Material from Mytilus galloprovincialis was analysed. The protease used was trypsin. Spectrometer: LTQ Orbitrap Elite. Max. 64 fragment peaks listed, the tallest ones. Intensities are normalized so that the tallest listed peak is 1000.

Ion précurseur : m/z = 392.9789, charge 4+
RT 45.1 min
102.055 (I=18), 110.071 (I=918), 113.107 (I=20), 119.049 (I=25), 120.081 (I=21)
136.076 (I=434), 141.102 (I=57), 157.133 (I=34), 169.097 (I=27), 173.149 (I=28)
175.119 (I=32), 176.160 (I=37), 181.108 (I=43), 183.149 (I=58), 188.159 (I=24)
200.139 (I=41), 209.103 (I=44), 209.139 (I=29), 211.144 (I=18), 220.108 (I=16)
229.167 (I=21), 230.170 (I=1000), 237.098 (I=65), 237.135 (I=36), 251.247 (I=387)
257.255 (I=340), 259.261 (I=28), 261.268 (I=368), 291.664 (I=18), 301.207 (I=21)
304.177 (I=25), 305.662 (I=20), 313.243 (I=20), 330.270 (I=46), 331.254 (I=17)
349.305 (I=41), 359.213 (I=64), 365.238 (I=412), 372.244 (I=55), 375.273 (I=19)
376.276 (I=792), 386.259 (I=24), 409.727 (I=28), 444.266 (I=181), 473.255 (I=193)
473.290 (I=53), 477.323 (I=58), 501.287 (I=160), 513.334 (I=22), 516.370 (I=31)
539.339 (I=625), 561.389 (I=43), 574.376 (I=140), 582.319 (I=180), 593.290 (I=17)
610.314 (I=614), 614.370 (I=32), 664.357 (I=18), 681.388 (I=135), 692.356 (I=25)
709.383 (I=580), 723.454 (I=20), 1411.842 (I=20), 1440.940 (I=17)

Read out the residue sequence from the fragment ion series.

The precursor at m/z 392.9789 with charge 4+ has a neutral mass of 1567.886 Da.

The y ions, taken from the C-terminus, build up from water plus a proton (19.018):
y1 376.276: +357.258 = K(+229.16)
y2 539.339: +163.063 = Y
y4 723.454: +184.115 = a mass that would fit A + L/I
Taking the last y ion from MH+ leaves 845.44 = a stretch that the mass alone does not identify

b-ion series, N-terminus onward, starting at 1.007 (a proton):
b1 359.213: +358.206 = E with the terminal +229.16
b2 473.255: +114.042 = N
b3 610.314: +137.059 = H
b4 709.383: +99.069 = V

From b 709.383, y 723.454 and the neutral mass: 137.06 = H

These singly charged ions give only part of the sequence: (tmt)-ENHVH[gap 184.115]YK(tmt).

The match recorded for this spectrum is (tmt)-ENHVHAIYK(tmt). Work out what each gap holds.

- AI: calculated 184.121, observed 184.115
Its calculated mass is 1567.888 Da, and the precursor gives 1567.886.

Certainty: very high, 99%
What each peak is: 102.055 imm E | 110.071 imm H | 136.076 imm Y | 181.108 int(HA-CO) | 209.103 int(HA) | 209.139 int(HV-CO) | 230.170 whole tag | 237.135 int(HV) | 305.662 b3(2+) | 359.213 b1 | 376.276 y1 | 473.255 b2 | 539.339 y2 | 582.319 a3 | 593.290 b3-NH3 | 610.314 b3 | 681.388 a4 | 692.356 b4-NH3 | 709.383 b4 | 723.454 y4